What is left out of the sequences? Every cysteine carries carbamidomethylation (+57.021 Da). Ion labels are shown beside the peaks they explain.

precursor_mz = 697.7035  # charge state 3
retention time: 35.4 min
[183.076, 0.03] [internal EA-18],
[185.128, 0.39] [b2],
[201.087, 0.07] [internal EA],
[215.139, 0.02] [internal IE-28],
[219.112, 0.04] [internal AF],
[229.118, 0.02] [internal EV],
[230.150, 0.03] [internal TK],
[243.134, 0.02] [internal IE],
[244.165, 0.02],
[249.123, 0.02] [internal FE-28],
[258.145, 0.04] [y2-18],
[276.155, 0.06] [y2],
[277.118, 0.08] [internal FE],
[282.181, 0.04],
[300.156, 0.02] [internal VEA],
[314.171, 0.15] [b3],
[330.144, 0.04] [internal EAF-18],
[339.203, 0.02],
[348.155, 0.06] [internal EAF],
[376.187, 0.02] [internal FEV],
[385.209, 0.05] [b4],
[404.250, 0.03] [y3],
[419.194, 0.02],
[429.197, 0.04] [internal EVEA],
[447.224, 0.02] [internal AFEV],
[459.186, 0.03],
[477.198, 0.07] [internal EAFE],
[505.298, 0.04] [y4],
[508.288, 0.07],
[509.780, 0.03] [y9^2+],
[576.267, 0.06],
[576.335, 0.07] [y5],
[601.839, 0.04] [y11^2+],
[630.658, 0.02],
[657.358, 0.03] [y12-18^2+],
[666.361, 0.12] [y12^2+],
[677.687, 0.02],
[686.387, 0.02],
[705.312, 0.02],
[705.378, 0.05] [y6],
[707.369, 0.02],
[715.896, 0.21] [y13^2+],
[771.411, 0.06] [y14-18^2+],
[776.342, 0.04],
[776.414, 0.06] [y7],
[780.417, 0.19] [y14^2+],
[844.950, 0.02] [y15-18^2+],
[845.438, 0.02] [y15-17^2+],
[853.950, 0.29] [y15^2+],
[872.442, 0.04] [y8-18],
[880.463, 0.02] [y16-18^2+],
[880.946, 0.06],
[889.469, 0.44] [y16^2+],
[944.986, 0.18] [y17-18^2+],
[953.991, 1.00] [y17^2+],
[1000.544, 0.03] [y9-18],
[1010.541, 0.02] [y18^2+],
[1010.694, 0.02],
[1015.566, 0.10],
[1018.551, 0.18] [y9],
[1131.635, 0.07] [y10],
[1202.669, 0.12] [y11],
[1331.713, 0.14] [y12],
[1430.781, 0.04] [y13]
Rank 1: AIEAFEVEAIKNAEATKEK [0.99]
Mods: none | Molecular formula: C92H151N23O32 | Precursor mass error: -0.4 ppm | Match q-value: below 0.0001 | Organism: Chaetomium thermophilum | Measured neutral mass: 2090.089 Da

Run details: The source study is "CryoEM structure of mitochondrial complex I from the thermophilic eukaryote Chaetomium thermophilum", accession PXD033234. Derived from Thermochaetoides thermophila. Protease used: trypsin. The measurements used Orbitrap Fusion Lumos as the mass spectrometer and HCD for fragmentation.